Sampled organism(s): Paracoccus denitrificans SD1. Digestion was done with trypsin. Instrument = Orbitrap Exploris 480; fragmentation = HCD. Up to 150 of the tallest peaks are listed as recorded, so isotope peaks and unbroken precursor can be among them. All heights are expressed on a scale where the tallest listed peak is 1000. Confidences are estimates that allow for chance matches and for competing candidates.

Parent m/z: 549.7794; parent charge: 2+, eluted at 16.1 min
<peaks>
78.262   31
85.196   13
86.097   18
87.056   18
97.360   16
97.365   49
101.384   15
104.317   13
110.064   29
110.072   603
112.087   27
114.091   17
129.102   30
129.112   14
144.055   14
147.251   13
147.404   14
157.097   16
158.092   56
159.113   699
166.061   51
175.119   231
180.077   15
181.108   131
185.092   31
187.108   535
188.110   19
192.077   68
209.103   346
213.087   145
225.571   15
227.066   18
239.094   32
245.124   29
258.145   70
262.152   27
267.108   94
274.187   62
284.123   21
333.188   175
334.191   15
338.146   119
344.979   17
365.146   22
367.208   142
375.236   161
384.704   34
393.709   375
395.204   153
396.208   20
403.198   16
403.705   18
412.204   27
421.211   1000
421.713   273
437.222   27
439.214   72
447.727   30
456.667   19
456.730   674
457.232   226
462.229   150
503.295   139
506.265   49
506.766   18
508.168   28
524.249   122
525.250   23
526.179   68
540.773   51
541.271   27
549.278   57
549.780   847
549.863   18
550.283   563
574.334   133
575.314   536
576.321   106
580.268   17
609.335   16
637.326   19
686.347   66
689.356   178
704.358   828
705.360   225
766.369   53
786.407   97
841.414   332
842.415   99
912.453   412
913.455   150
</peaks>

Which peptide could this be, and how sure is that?
SVAHEIEASR
Estimated confidence: 99%

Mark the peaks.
[(421.21, "y7++"), (549.78, "precursor++"), (704.36, "y6"), (159.11, "a2"), (456.73, "y8++"), (110.07, "Imm-H"), (550.28, "precursor++ M+1"), (575.31, "y5"), (187.11, "b2"), (912.45, "y8"), (209.10, "int AH"), (841.41, "y7"), (421.71, "y7++ M+1"), (175.12, "y1"), (457.23, "y8++ M+1"), (705.36, "y6 M+1"), (333.19, "y3"), (395.20, "b4"), (462.23, "y4"), (913.46, "y8 M+1"), (367.21, "a4"), (181.11, "int AH-CO"), (524.25, "b5"), (338.15, "int AHE"), (576.32, "y5 M+1"), (842.42, "y7 M+1"), (267.11, "int HE"), (258.15, "b3"), (686.35, "y6-H2O"), (158.09, "y1-NH3"), (766.37, "b7"), (540.77, "precursor-H2O++"), (506.27, "y9++"), (447.73, "y8-H2O++"), (245.12, "y2-NH3"), (112.09, "Imm-R-NH3"), (412.20, "y7-H2O++"), (262.15, "y2"), (541.27, "precursor-H2O++ M+1"), (525.25, "b5 M+1"), (396.21, "b4 M+1"), (637.33, "b6"), (188.11, "b2 M+1"), (86.10, "Imm-L/I"), (506.77, "y9++ M+1"), (609.34, "a6"), (334.19, "y3 M+1"), (129.11, "Imm-R")]

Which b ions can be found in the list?
b2, b3, b4, b5, b6 and b7.